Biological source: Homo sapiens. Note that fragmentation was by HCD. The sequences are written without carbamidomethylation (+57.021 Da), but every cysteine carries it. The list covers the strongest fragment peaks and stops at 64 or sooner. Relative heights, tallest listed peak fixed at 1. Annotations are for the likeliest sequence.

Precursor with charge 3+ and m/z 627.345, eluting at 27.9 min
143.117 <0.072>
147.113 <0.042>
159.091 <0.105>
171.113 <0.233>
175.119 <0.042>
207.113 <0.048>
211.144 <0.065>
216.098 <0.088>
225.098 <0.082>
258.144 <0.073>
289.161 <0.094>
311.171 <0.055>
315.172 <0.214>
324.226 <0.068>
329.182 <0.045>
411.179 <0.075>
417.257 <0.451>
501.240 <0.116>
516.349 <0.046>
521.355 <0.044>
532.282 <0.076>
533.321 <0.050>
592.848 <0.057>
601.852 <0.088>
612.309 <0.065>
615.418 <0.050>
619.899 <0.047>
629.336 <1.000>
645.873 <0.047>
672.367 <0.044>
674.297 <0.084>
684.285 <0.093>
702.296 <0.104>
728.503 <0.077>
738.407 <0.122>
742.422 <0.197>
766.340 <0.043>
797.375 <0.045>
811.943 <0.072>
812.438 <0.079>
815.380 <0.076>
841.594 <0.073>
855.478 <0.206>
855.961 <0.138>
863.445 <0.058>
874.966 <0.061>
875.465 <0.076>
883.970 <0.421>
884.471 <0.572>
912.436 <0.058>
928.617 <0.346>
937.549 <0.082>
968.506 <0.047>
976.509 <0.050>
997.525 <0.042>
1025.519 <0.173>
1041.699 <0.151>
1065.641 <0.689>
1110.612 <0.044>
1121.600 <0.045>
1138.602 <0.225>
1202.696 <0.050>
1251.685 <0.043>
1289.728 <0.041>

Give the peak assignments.
143.117 → a2
147.113 → y1
159.091 → Imm-W
171.113 → b2
211.144 → internal-PL
225.098 → internal-SH
258.144 → b3
315.172 → y5²⁺
324.226 → internal-PLL
411.179 → internal-WSH
417.257 → y3
532.282 → y4
533.321 → y9²⁺
592.848 → y10-H2O²⁺
601.852 → y10²⁺
612.309 → y5-NH3
629.336 → y5
738.407 → y12²⁺
742.422 → y6
797.375 → b7-H2O
811.943 → y13²⁺
812.438 → y13²⁺+i
815.380 → b7
874.966 → y15-H2O²⁺
875.465 → y15-NH3²⁺
883.970 → y15²⁺
884.471 → y15²⁺+i
912.436 → b8
997.525 → a9
1025.519 → b9
1065.641 → y9
1110.612 → a10
1138.602 → b10
1202.696 → y10
1251.685 → b11
1289.728 → y11

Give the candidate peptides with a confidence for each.
1. IGSFWSHPLLIPDNRK: confident, 99%